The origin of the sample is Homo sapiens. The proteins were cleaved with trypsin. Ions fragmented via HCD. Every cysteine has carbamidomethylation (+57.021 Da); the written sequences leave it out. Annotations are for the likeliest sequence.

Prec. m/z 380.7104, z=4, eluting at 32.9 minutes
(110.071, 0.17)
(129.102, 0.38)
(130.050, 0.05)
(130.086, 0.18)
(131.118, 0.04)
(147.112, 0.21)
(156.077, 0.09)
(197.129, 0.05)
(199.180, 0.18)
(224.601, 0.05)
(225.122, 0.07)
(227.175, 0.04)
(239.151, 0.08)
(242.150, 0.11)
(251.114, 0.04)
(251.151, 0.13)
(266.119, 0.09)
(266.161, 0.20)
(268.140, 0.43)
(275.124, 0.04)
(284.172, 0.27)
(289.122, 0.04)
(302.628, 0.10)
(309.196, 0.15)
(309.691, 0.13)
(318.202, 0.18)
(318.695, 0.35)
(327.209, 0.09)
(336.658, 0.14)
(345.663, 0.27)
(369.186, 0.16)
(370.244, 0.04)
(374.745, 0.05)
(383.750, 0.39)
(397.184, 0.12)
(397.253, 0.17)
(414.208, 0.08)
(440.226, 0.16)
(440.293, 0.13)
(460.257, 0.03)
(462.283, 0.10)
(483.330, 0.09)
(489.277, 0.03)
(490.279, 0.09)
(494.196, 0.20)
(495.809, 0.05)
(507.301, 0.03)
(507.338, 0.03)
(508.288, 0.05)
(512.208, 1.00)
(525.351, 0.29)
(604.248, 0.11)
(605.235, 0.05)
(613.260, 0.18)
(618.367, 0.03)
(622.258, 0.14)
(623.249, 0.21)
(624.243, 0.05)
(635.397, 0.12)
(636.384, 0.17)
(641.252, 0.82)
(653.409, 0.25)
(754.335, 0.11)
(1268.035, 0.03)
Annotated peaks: Imm-H (110.071), y1-H2O+ (129.102), y1-NH3+ (130.086), y1+ (147.112), int LI-CO (199.180), int LI (227.175), int IQ (242.150), b2-NH3+ (251.114), int IH (251.151), y2-H2O+ (266.161), b2+ (268.140), y2+ (284.172), y5-NH3++ (318.695), y5++ (327.209), a3+ (369.186), int IQK (370.244), y6++ (383.750), b3+ (397.184), y3+ (397.253), y7++ (440.293), int LIQK (483.330), b4-H2O+ (494.196), y8-H2O++ (495.809), int QKIH (507.301), y4-H2O+ (507.338), b4+ (512.208), y4+ (525.351), a5+ (613.260), y5-NH3+ (636.384), b5+ (641.252), y5+ (653.409), b6+ (754.335)
Interpretation: [Gln->pyro-Glu]-QREDELIQKIHK
Confidence: secure
Error: -1.9 ppm | Share of listed intensity explained: 71% | Protein: bMERB domain-containing protein 1 (BMERB1, Q96MC5) | Observed mass: 1518.812 Da | Residues whose order the peaks leave open: Q1-R2